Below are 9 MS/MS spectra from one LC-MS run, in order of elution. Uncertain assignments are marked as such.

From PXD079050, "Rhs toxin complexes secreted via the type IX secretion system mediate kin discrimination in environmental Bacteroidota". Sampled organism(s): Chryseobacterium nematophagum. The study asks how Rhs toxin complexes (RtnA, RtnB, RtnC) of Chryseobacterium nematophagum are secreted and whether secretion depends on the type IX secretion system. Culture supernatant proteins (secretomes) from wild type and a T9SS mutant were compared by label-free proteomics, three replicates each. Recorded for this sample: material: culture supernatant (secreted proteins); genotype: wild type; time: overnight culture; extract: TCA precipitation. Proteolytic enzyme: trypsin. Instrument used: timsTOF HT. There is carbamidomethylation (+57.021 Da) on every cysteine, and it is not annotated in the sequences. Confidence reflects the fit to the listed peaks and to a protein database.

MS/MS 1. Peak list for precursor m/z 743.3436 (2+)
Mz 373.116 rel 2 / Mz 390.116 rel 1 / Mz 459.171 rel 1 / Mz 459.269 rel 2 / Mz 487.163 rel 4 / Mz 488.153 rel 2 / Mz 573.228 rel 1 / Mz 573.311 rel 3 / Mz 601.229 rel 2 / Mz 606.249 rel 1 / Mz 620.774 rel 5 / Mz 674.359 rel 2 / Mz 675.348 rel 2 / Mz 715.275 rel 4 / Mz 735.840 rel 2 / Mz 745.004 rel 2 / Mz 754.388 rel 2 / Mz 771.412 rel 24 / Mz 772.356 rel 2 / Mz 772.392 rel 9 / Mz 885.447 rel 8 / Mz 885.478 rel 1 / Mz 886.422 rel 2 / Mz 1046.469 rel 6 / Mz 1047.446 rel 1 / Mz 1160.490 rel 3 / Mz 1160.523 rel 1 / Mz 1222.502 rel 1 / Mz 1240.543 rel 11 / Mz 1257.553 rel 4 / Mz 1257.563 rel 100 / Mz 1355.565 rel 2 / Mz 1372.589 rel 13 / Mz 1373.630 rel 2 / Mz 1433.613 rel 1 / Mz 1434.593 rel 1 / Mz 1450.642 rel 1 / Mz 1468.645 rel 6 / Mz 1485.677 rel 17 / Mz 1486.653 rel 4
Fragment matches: 373.116 int PN(deam)C; 459.269 y4+; 487.163 int PN(deam)CN; 573.311 y5+; 601.229 b5+; 620.774 y11-NH3++; 674.359 y6+; 715.275 b6+; 754.388 y7-NH3+; 771.412 y7+; 885.447 y8+; 1160.523 y10+; 1240.543 y11-NH3+; 1257.563 y11+; 1355.565 y12-NH3+; 1372.589 y12+; 1485.677 p+
Peptide call: IDPN(deam)CNPTNGINR [0.70] / IDPNCN(deam)PTNGINR [0.25]
Too few site-determining ions to place the modification firmly.
Neutral mass: 1484.673 Da

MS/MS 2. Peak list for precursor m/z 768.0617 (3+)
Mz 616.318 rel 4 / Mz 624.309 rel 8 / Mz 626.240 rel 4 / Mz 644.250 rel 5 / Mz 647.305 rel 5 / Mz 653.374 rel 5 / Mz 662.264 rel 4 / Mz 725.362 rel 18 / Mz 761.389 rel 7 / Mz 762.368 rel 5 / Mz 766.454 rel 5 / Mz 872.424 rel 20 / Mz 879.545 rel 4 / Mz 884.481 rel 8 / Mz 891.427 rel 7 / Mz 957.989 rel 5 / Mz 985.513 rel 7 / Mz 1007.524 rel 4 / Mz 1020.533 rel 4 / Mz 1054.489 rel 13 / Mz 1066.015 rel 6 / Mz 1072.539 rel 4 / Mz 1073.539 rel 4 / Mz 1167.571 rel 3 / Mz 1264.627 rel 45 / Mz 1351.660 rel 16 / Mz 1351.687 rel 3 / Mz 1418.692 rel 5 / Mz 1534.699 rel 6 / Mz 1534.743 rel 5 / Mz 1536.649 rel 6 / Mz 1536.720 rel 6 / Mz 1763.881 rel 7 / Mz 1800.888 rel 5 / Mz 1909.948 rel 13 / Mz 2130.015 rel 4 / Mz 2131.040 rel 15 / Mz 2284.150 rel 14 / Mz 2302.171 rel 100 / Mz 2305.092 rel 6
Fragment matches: 616.318 b5+; 884.481 y8+; 957.989 y17++; 1007.524 y18++; 1167.571 y10-NH3+; 1418.692 b12+; 2302.171 p+
Peptide call: CKVIDNGFAIYHGPINQ(deam)NLK [0.25] / CKVIDNGFAIYHGPIN(deam)QNLK [0.15] / CKVIDNGFAIYHGPINQN(deam)LK [0.15]
Too few site-determining ions to place the modification firmly.
Neutral mass: 2301.163 Da

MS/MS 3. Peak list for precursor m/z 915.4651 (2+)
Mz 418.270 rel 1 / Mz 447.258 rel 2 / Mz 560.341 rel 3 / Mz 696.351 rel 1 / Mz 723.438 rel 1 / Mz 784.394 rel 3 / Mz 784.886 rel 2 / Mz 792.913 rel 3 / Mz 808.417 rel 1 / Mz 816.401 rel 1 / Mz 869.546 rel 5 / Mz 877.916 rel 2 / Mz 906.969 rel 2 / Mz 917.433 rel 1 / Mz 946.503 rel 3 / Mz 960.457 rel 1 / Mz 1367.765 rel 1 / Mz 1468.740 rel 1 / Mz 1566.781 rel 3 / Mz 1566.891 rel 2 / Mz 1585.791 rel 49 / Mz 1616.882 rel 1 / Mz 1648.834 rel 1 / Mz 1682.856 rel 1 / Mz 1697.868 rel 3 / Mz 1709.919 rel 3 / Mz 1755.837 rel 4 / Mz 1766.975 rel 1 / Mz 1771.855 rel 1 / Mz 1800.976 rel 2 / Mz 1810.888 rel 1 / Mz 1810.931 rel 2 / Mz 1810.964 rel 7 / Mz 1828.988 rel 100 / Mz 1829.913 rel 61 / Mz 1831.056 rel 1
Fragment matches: 418.270 y4+; 696.351 y6+; 784.394 y14-NH3++; 792.913 y14++; 946.503 y8+; 1566.781 y14-H2O+; 1697.868 y15+
Peptide call: MLPGEQNLHIYDLASK isolated at M+1 [0.30] / MLPGEQ(deam)NLHIYDLASK [0.05]
The extra dalton could be deamidation or an isotope peak.
Neutral mass: 1828.916 Da (M+1 peak)

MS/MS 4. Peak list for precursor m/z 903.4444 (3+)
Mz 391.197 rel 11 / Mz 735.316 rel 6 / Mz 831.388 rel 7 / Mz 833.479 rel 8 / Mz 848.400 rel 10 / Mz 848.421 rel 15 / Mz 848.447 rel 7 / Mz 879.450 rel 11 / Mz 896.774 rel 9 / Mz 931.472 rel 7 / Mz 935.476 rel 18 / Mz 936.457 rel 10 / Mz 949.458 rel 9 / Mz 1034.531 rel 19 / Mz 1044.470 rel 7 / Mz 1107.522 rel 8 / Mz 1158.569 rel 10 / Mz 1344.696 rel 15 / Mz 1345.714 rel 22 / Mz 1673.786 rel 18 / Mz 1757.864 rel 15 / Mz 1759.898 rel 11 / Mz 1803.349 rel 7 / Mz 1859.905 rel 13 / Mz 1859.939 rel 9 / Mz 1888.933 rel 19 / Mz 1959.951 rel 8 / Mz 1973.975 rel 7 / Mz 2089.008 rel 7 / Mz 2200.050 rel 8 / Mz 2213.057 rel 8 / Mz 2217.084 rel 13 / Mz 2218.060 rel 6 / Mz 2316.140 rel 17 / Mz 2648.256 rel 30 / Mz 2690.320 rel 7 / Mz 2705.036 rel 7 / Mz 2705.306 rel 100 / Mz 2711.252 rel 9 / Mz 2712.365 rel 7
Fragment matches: 831.388 b7-NH3+; 848.421 b7+; 848.447 y8+; 935.476 y9+; 949.458 b8+; 1034.531 y10+; 1344.696 y13+; 1673.786 b14+; 1859.905 b16+; 1859.939 y17+
Peptide call: YSQNELLTWNNPNVVSQNVTTASK isolated at M+1 [0.35] / YSQNELLTWNN(deam)PNVVSQNVTTASK [0.25] / YSQNELLTWN(deam)NPNVVSQNVTTASK [0.25]
Neutral mass: 2707.311 Da (M+1 peak)

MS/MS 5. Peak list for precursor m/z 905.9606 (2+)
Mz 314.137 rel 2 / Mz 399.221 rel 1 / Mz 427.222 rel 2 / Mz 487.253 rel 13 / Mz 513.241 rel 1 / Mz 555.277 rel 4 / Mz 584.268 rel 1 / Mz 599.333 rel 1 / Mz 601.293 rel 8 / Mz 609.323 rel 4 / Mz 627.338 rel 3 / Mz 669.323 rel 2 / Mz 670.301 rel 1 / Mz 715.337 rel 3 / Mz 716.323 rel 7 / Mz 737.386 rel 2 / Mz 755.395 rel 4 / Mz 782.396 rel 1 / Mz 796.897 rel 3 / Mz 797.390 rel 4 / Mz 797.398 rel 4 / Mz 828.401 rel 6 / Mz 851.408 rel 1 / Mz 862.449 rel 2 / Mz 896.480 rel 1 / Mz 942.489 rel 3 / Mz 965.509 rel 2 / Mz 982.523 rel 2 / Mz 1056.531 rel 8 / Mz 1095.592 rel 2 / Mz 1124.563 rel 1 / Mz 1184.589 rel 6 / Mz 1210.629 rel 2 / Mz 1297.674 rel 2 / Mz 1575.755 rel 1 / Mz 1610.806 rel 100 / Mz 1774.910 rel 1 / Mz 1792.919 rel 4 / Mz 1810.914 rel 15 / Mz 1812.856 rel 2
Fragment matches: 314.137 int PTD; 399.221 b4+; 427.222 int LPTD; 487.253 y4+; 555.277 int PTDLQ; 584.268 y5-NH3+; 601.293 y5+; 609.323 b6-H2O+; 627.338 b6+; 669.323 int PTDLQN; 716.323 y6+; 737.386 b7-H2O+; 755.395 b7+; 796.897 y14-H2O++; 797.390 y14-NH3++; 797.398 y14-H2O++ isotope; 862.449 y15++; 942.489 y8+; 965.509 b9-NH3+; 982.523 b9+; 1056.531 y9+; 1095.592 b10+; 1184.589 y10+; 1210.629 b11+; 1297.674 y11+; 1610.806 y14+; 1810.914 p+
Peptide call: SLPTDLQNLIN(deam)NPENK [0.99]
Mass error: -2.3 ppm
Neutral mass: 1809.907 Da

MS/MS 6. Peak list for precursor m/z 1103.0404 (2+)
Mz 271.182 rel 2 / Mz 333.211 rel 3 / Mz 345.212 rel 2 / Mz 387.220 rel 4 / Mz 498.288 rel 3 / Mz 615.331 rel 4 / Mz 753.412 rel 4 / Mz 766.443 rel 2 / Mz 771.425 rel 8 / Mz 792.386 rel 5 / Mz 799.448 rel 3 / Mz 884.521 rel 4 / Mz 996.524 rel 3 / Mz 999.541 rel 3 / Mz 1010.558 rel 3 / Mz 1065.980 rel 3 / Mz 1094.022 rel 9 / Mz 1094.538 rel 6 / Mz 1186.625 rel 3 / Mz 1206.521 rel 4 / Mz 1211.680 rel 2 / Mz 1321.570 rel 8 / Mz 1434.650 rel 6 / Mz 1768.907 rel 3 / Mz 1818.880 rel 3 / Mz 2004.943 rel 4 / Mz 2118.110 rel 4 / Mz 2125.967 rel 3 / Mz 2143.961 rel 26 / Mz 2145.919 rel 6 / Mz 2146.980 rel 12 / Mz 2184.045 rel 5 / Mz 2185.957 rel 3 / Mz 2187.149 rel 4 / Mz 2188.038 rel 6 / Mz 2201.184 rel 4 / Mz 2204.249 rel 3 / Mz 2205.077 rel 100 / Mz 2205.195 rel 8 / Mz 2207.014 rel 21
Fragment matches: 333.211 y3+; 387.220 b4+; 615.331 b6+; 753.412 b8-H2O+; 771.425 b8+; 792.386 y7+; 884.521 b9+; 999.541 b10+; 1094.022 p-H2O++; 1094.538 p-NH3++; 1206.521 y11+; 1321.570 y12+; 1434.650 y13+; 1818.880 y17+; 2004.943 y19+; 2205.077 p+
Peptide call: LSSVLDGVLDNANN(deam)GWESVSK [0.75] / LSSVLDGVLDN(deam)ANNGWESVSK [0.10] / LSSVLDGVLDNAN(deam)NGWESVSK [0.05]
Too few site-determining ions to place the modification firmly.
Neutral mass: 2204.066 Da

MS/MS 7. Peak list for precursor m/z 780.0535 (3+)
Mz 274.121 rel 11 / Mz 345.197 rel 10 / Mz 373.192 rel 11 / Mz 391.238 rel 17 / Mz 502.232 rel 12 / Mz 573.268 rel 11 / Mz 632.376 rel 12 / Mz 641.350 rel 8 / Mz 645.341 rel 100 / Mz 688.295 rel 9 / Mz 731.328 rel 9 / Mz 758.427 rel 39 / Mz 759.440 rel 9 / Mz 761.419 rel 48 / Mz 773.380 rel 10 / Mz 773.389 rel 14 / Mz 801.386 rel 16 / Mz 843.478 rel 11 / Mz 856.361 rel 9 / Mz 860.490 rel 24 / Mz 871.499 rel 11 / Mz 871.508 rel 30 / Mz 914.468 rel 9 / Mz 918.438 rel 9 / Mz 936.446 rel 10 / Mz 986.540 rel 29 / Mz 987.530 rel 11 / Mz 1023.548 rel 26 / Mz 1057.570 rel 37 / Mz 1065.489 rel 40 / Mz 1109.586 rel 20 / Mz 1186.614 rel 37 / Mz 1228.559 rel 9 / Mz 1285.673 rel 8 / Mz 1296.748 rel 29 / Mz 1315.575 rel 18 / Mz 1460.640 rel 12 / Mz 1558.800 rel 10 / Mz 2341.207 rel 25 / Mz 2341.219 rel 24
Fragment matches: 391.238 y3+; 632.376 y5+; 761.419 y6+; 773.380 b8+; 860.490 y7+; 918.438 b9-H2O+; 936.446 b9+; 1023.548 y8+; 1065.489 b10+; 1228.559 b11+; 1315.575 b12+; 1460.640 b13-H2O+
Peptide call: GPAPVSTYYEYSYVQ(deam)QIFPK [0.85]
Mass error: +7.8 ppm
Neutral mass: 2337.139 Da

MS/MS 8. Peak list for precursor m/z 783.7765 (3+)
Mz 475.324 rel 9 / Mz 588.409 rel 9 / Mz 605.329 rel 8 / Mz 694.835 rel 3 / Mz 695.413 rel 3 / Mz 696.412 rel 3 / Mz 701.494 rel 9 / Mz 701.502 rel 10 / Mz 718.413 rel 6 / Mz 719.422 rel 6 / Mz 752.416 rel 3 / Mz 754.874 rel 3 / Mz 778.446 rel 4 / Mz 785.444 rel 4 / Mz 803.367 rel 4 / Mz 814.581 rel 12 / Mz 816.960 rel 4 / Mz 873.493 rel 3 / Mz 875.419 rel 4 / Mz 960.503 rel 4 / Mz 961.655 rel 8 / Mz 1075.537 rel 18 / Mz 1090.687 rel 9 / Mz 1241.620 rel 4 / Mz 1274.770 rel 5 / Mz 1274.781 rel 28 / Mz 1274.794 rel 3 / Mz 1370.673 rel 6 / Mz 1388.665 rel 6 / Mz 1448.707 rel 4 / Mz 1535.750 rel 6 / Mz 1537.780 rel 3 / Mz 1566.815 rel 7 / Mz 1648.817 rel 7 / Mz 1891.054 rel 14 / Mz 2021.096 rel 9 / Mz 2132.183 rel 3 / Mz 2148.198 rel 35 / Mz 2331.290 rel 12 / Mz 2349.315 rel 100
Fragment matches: 475.324 y4+; 588.409 y5+; 605.329 b5+; 694.835 b12++; 695.413 y12++; 701.494 y6+; 718.413 b6+; 752.416 y13++; 814.581 y7+; 960.503 b8+; 961.655 y8+; 1075.537 b9+; 1090.687 y9+; 1241.620 b11-H2O+; 1274.770 y11+; 1370.673 b12-H2O+; 1388.665 b12+; 1535.750 b13+; 1648.817 b14+; 2021.096 y17+; 2132.183 y18-NH3+; 2349.315 p+
Peptide call: SIKEFLQNN(deam)PSEFILLSIKK [0.85] / SIKEFLQN(deam)NPSEFILLSIKK [0.10]
Too few site-determining ions to place the modification firmly.
Mass error: +3.6 ppm
Neutral mass: 2348.308 Da

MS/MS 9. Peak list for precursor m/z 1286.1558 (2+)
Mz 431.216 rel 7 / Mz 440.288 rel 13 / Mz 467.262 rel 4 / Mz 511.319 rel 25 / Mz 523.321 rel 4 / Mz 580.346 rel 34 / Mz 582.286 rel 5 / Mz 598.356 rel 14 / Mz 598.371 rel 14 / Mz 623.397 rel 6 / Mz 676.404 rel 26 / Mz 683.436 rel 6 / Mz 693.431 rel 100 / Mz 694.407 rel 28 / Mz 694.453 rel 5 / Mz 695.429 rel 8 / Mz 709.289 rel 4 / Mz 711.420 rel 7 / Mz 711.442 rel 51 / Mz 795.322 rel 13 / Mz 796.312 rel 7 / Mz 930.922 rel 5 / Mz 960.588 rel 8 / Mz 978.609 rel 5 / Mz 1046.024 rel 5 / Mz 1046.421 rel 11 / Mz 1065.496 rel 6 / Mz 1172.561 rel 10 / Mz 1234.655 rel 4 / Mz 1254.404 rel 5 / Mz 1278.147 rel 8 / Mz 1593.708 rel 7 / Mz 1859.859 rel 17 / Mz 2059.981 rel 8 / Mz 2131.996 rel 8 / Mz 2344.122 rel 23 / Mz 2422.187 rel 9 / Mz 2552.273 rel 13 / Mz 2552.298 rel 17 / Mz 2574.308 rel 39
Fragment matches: 440.288 b4+; 511.319 b5+; 580.346 b6-H2O+; 598.356 b6+; 693.431 b7-H2O+; 694.407 b7-NH3+; 709.289 y6+; 711.442 b7+; 796.312 y7+; 960.588 b10-H2O+; 978.609 b10+; 1046.421 y9+; 1172.561 y22++; 1859.859 y17+; 2059.981 y19+; 2344.122 y22+
Peptide call: IINVASIPGLSFQLASYSSN(deam)NSMR isolated at M+1 [0.90]
Neutral mass: 2570.297 Da (M+1 peak)